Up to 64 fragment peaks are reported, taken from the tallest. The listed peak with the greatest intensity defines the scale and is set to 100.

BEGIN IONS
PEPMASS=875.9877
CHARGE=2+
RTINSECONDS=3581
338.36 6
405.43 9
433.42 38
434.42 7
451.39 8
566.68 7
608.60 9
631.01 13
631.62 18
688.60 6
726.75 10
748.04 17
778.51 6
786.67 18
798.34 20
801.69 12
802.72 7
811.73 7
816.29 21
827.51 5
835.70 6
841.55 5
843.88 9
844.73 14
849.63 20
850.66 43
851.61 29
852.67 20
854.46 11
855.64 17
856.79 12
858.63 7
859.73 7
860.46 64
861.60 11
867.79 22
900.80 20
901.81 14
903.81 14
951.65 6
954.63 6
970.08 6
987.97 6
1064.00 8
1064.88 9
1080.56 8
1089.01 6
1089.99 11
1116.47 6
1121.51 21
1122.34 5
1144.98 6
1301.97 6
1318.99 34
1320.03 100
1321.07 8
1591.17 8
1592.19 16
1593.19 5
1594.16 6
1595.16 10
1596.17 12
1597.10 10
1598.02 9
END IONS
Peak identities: y2 = 338.36, a1 = 405.43, b1 = 433.42, b1 isotope = 434.42, b4 = 688.60, b5 = 801.69, b5 isotope = 802.72, y7 = 851.61, y7 isotope = 852.67, b6 = 900.80, b6 isotope = 901.81, y12-NH3 = 1301.97, y12 = 1318.99
Candidates, best first:
1) [TMTpro]-QPSALVPSVTEYR [fairly high]
Modifications: a TMTpro tag on the N-terminus | Chemical formula: C72[13C]7H128N18[15N]2O24 | Monoisotopic mass: 1749.9586 Da | Cleavages seen: 5 of 12 | Protein: Myb-related protein B (MYBL2, P10244) | Measured neutral mass: 1749.961 Da

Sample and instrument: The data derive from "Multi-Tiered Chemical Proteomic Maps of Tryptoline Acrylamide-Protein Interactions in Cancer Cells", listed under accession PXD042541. The specimen is from Homo sapiens. Proteolysis was carried out with trypsin. The experiment used CID for fragmentation. Fragment tolerance: 0.5 m/z.